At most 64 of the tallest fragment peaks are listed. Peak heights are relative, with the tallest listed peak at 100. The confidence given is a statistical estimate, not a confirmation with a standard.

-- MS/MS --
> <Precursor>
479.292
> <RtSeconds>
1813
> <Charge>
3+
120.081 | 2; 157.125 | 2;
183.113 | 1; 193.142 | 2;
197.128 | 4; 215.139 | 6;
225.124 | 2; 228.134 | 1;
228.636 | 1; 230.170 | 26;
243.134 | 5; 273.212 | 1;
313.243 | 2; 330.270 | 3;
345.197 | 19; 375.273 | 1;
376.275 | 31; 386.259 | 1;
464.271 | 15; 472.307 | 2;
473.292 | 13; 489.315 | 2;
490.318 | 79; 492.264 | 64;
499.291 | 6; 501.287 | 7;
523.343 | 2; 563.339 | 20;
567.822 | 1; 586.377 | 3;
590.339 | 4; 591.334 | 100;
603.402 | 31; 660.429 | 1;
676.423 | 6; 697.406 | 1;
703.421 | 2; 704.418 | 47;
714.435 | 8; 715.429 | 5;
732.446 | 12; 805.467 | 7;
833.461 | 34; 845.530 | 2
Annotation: 376.275 y1, 490.318 y2, 603.402 y3, 732.446 y4, 845.530 y5, 345.197 b1, 492.264 b2, 591.334 b3, 704.418 b4, 833.461 b5, 472.307 y2-H2O, 586.377 y3-NH3, 714.435 y4-H2O, 464.271 a2, 563.339 a3, 676.423 a4, 805.467 a5, 215.139 int LE-CO, 225.124 int LE-H2O, 228.134 int LN, 243.134 int LE, 120.081 imm(F), 230.170 intact tag
Best match: (+229.16)-DFVLELNK(+229.16)
Assignment confidence: 0.99
Modified residues: a TMT 6/10/11-plex tag on the N-terminus and a TMT 6/10/11-plex tag on K8 | Chemical formula: C61[13C]8H112N12[15N]2O18 | Calculated mass: 1434.8488 Da | Matched intensity: 89% | Backbone bonds with an ion: 7 of 7 | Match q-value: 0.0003 | Observed mass: 1434.854 Da

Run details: The sample was obtained from Arabidopsis thaliana. Quantitative proteomics of Arabidopsis thaliana seedlings comparing the gr1 mutant with wild type. Samples were TMT 6-plex labelled, pooled and fractionated by high pH reverse-phase HPLC, so each run is one fraction of the mixed sample. Sample conditions: material: seedling. Proteins were digested with trypsin. Acquired on Q Exactive with HCD.